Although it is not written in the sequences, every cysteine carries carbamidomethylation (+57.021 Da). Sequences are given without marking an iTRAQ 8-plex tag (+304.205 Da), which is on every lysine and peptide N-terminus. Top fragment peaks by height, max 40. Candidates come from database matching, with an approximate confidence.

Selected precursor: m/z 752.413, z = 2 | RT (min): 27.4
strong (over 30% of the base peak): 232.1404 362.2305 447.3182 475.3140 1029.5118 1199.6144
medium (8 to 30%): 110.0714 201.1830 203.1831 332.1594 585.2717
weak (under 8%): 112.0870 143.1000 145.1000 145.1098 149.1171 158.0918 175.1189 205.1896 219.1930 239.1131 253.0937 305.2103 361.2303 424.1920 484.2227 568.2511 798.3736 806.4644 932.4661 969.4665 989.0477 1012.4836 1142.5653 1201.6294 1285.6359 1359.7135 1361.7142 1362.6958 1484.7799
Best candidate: GIPYAITHDGR
Estimated confidence: very high
Not ruled out: none found
Modifications: only the fixed ones
Calculated monoisotopic mass: 1502.8148 Da
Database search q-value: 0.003
Measured neutral mass: 1502.811 Da
Peak identities:
y1	175.1189
y2	232.1404
y4	484.2227
y5	585.2717
y8	932.4661
y9	1029.5118
b1	362.2305
b2	475.3140
b5	806.4644
y1-NH3	158.0918
y5-NH3	568.2511
y9-NH3	1012.4836
a2	447.3182
int TH	239.1131
int HD	253.0937
int PYA	332.1594
immonium H	110.0714
immonium R-NH3	112.0870
cleaved tag	305.2103

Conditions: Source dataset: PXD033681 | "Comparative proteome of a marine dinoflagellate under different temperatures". Sample source (organism): Prorocentrum donghaiense. The sample: material: cells; medium: K medium in filtered seawater (30 psu); itraq mix: 19, 22, 25 and 28 °C, two biological replicates each. Digestion: trypsin. Fragment spectra were generated by HCD and measured on Q Exactive.